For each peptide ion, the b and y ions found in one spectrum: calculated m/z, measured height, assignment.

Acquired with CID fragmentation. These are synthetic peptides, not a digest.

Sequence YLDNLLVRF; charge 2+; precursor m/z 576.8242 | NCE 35
'166.09' '1' "y1"
'277.15' '24' "b2"
'322.19' '76' "y2"
'324.22' '1' "y5^2+"
'392.18' '13' "b3"
'421.26' '52' "y3"
'438.75' '4' "y7^2+"
'494.28' '100' "b8^2+"
'506.22' '8' "b4"
'534.34' '85' "y4"
'619.31' '30' "b5"
'647.42' '17' "y5"
'732.39' '14' "b6"
'761.47' '20' "y6"
'831.46' '20' "b7"
'876.49' '92' "y7"
'987.56' '14' "b8"
'989.58' '7' "y8"

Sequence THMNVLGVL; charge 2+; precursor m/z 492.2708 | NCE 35
'231.17' '2' "y2"
'288.19' '3' "y3"
'370.15' '2' "b3"
'377.19' '3' "b7^2+"
'401.28' '5' "y4"
'426.72' '100' "b8^2+"
'484.20' '5' "b4"
'583.27' '5' "b5"
'696.35' '9' "b6"
'753.37' '10' "b7"
'852.44' '21' "b8"

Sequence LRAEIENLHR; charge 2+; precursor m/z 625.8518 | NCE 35
'175.12' '2' "y1"
'270.19' '18' "b2"
'312.18' '15' "y2"
'341.23' '10' "b3"
'391.22' '3' "y6^2+"
'425.26' '20' "y3"
'470.27' '40' "b4"
'491.26' '3' "y8^2+"
'538.80' '22' "b9^2+"
'539.30' '80' "y4"
'569.31' '42' "y9^2+"
'583.36' '17' "b5"
'668.35' '18' "y5"
'712.40' '57' "b6"
'781.43' '63' "y6"
'826.44' '17' "b7"
'910.47' '18' "y7"
'939.53' '45' "b8"
'981.51' '77' "y8"
'1076.58' '100' "b9"